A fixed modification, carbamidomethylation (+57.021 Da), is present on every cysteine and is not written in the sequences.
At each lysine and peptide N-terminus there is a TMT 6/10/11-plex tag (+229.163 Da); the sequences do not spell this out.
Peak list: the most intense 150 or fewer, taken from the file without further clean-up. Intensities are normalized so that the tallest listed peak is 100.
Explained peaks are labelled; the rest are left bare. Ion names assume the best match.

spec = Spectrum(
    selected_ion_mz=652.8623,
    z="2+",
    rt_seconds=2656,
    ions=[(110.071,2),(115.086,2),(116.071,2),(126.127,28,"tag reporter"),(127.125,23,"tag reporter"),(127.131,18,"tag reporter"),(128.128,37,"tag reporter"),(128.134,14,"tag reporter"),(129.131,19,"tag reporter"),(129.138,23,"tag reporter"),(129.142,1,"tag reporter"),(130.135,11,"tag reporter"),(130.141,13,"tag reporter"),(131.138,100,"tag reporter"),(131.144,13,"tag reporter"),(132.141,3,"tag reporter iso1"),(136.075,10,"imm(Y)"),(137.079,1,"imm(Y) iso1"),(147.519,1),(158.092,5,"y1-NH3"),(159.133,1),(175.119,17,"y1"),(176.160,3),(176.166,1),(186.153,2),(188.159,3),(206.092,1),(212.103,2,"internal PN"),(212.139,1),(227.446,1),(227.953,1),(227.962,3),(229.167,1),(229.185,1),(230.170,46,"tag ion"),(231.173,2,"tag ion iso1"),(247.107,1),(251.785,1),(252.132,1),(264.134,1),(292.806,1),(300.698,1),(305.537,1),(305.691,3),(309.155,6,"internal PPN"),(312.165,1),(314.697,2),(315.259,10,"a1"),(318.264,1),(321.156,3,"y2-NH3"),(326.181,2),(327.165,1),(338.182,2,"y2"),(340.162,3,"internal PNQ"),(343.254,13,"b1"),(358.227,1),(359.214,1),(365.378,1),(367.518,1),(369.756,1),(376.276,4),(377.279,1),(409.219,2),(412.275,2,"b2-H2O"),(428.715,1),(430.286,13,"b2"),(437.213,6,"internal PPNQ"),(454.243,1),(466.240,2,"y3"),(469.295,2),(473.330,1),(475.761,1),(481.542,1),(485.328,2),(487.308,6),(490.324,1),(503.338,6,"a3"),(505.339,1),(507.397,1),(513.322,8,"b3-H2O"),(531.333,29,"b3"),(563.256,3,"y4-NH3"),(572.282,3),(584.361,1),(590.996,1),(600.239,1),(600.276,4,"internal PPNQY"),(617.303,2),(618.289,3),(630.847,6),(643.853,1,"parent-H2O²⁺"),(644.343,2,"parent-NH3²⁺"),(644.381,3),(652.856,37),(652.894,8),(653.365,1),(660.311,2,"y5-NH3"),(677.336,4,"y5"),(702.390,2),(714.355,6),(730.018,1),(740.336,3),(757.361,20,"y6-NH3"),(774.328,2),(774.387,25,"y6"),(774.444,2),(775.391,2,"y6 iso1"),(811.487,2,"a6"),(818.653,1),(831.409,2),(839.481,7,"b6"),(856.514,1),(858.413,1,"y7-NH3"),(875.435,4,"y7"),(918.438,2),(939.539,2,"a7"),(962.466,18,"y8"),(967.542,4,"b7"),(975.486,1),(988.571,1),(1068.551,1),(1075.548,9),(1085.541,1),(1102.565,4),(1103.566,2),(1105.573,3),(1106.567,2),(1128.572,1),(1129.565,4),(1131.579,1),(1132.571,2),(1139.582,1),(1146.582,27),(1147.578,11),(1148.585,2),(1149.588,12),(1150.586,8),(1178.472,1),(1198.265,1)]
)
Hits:
  LSTPPNQYR (99%)
Calculated monoisotopic mass: 1303.7087 Da; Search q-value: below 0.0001; Protein: alkaline phosphatase (Alp1, M9PD70); Organism: Drosophila melanogaster; Stretches of unproven order: P5-N6

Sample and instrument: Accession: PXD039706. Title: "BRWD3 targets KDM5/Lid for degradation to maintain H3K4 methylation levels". Species: Drosophila melanogaster. Conditions of this sample: material: embryos; time: 18-24 h after egg laying; extract: anti-HA immunoprecipitation; mixed conditions: BRWD3-HA IP and Oregon-R control IP, 3 replicates each. Peptides were produced with trypsin as the protease. Recorded with HCD fragmentation (instrument: Orbitrap Fusion).